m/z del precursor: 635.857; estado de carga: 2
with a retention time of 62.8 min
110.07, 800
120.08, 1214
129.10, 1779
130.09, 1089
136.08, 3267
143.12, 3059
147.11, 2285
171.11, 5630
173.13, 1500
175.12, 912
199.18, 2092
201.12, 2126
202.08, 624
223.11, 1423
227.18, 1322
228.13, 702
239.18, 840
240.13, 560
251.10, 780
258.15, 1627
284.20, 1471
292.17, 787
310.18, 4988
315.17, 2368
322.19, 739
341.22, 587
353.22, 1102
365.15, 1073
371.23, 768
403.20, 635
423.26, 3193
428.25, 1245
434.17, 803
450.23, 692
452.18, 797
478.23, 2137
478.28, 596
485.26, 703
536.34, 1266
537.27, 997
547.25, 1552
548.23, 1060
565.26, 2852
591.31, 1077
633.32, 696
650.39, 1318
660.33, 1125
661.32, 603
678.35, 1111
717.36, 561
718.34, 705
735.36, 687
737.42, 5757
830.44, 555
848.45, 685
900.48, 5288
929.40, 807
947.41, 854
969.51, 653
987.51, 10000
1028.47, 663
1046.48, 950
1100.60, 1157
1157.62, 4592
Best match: LGLSYSNLIYK (confidence 99%)
Calculated monoisotopic mass: 1269.6969 Da
Share of listed intensity explained: 78%
Cleavages seen: 9 of 10
Residues whose order the peaks leave open: S6-N7
What each peak is:
110.07, 800 <?>
120.08, 1214 <?>
129.10, 1779 <y1-H2O>
130.09, 1089 <y1-NH3>
136.08, 3267 <immonium Y>
143.12, 3059 <a2>
147.11, 2285 <y1>
171.11, 5630 <b2>
173.13, 1500 <LS-CO internal>
175.12, 912 <?>
199.18, 2092 <LI-CO internal>
201.12, 2126 <LS internal>
202.08, 624 <SN internal>
223.11, 1423 <SY-CO internal>
227.18, 1322 <LI internal>
228.13, 702 <NL internal>
239.18, 840 <?>
240.13, 560 <GLS-H2O internal>
251.10, 780 <SY internal>
258.15, 1627 <GLS internal>
284.20, 1471 <b3>
292.17, 787 <y2-H2O>
310.18, 4988 <y2>
315.17, 2368 <SNL internal>
322.19, 739 <?>
341.22, 587 <NLI internal>
353.22, 1102 <b4-H2O>
365.15, 1073 <YSN internal>
371.23, 768 <b4>
403.20, 635 <?>
423.26, 3193 <y3>
428.25, 1245 <SNLI internal>
434.17, 803 <?>
450.23, 692 <?>
452.18, 797 <SYSN internal>
478.23, 2137 <YSNL internal>
478.28, 596 <?>
485.26, 703 <y8-H2O++>
536.34, 1266 <y4>
537.27, 997 <?>
547.25, 1552 <?>
548.23, 1060 <?>
565.26, 2852 <?>
591.31, 1077 <?>
633.32, 696 <?>
650.39, 1318 <?>
660.33, 1125 <?>
661.32, 603 <?>
678.35, 1111 <?>
717.36, 561 <b7-H2O>
718.34, 705 <b7-NH3>
735.36, 687 <b7>
737.42, 5757 <y6>
830.44, 555 <b8-H2O>
848.45, 685 <b8>
900.48, 5288 <y7>
929.40, 807 <?>
947.41, 854 <?>
969.51, 653 <y8-H2O>
987.51, 10000 <y8>
1028.47, 663 <?>
1046.48, 950 <?>
1100.60, 1157 <y9>
1157.62, 4592 <y10>

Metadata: Enzyme used for proteolysis: trypsin. Recorded with HCD fragmentation (instrument: Orbitrap Exploris 480).